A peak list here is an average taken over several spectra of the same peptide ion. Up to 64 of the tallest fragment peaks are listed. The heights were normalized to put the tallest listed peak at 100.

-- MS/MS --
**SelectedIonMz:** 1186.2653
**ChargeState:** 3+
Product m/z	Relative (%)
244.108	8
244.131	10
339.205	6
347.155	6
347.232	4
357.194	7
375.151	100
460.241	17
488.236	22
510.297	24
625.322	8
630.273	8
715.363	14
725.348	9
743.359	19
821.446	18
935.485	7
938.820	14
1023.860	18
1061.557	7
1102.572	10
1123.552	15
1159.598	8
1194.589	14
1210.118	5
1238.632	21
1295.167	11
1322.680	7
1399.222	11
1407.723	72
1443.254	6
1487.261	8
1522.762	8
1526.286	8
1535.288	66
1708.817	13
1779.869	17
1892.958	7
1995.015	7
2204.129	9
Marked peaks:
ion	m/z
y3 +TVK	347.23
y4 +Y	510.30
y5 +D	625.32
y7 +PV	821.45
y8 +N	935.49
y10 +GM	1123.55
y11 +A	1194.59
y12 +K	1322.68
y14 +AE	1522.76
y16 +GE	1708.82
y17 +A	1779.87
y18 +I	1892.96
y21 +PLT	2204.13
y21^2+	1102.57
y22^2+ +N	1159.60
y23^2+ +T	1210.12
y24^2+ +G	1238.63
y25^2+ +L	1295.17
y27^2+ +PQ	1407.72
y28^2+ +A	1443.25
y30^2+ +PS	1535.29
y31^3+ +L	1061.56
b3 +MGW	375.15
b4 +L	488.24
b7 +PSA	743.36
y27-17^2+	1399.22
y30-18^2+	1526.29
b7-18	725.35
a3	347.16
a4	460.24
a7	715.36
int(GW)	244.11
int(PQL)	339.21
int(GWL)	357.19
Peptide: MGWLPSAPQLGTNPLTIAGEAEKAGMNPVDYTVK 0.99
Formula: C158H250N40O49S2
Protein: Respiratory nitrate reductase 1 alpha chain (narG, P09152)
Protein's organism: Escherichia coli
Order not fixed by the main ion series: M1-W3, P5-S6, P8-Q9, P14-T16, G19-E20, A21-E22, G25-M26, P28-V29, T32-K34

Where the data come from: The sample was prepared from Escherichia coli. MS2 fragmentation method: HCD.